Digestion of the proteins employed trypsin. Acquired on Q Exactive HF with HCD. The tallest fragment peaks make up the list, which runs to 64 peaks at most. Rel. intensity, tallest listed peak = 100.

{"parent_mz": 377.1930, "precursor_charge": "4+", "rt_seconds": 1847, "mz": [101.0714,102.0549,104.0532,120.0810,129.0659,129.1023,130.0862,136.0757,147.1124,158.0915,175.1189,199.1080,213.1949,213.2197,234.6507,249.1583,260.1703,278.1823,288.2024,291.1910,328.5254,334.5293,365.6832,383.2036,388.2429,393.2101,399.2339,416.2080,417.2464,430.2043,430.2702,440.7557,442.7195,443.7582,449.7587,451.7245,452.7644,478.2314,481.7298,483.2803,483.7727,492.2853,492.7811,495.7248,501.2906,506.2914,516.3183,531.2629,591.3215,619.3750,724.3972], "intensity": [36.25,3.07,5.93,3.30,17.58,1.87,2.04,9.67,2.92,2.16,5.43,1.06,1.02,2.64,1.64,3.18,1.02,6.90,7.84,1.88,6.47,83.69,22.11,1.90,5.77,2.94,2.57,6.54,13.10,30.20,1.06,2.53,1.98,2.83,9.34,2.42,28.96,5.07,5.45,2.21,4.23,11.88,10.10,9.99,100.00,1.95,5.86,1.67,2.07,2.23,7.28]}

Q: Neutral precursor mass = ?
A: 1504.743 Da, where the mass equals 4 times (m/z − 1.00728).

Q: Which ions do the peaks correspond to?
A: 175.1189 y1 +R, 288.2024 y2 +L, 417.2464 y3 +E, 516.3183 y4 +V, 365.6832 b6²⁺, 430.2043 b7²⁺ +E, 495.7248 b8²⁺ +M, 158.0915 y1-NH3, 399.2339 y3-H2O, 102.0549 immonium E, 104.0532 immonium M

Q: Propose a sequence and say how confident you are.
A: RSRNTDEMVELR (firm)

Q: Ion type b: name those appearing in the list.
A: b6, b7 and b8.

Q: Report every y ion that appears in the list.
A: y1, y2, y3 and y4.